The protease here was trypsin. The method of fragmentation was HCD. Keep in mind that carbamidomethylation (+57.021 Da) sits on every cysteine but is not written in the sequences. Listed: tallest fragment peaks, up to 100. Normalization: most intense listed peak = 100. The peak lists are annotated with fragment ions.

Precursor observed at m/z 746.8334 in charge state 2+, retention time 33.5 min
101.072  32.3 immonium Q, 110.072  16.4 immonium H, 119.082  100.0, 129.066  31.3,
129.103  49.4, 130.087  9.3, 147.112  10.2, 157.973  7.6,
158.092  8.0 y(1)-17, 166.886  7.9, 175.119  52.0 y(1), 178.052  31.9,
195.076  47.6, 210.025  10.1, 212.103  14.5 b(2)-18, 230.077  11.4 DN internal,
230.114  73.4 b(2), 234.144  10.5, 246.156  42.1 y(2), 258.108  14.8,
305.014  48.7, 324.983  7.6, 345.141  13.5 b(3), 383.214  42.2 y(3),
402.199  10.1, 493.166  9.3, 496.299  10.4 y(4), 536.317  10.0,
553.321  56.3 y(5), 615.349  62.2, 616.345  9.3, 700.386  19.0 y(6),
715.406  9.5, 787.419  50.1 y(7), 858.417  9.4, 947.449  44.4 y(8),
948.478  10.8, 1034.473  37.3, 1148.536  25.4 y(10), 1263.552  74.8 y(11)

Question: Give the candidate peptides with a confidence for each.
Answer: TQDNSCSFGLHAR
Match confidence: secure, 99%

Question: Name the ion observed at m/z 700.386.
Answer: The peak at m/z 700.386 is y(6): the last 6 residues (FGLHAR), charge 1+.